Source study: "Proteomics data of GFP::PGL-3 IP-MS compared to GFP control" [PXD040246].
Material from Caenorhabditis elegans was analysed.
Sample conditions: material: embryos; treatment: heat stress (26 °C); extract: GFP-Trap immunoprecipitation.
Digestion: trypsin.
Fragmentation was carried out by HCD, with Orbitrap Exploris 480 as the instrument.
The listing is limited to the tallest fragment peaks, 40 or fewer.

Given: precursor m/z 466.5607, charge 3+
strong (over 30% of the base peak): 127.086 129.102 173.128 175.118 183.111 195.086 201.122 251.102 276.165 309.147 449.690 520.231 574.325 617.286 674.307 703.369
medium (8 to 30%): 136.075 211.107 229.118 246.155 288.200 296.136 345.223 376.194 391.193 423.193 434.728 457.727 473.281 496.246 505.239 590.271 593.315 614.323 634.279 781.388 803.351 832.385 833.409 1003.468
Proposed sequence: TVGHTVEGPEDTR
Estimated confidence: almost certain, 99%
PTMs: none
Molecular formula: C57H92N18O23
Calculated monoisotopic mass: 1396.6583 Da
Explained intensity: 55%
Bonds covered: 10 of 12
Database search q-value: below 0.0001
Organism: Caenorhabditis elegans
Order not shown by the fragments: T1-V2, G3-H4
Assignments:
173.128  a2
175.118  y1
183.111  b2-18
195.086  int. GH
201.122  b2
211.107  int. VE-18
229.118  int. VE
276.165  y2
296.136  int. GHT
309.147  y5^2
391.193  y3
496.246  b5
520.231  y4
590.271  y11-18^2
617.286  y5
674.307  y6
781.388  b8
803.351  y7
1003.468  y9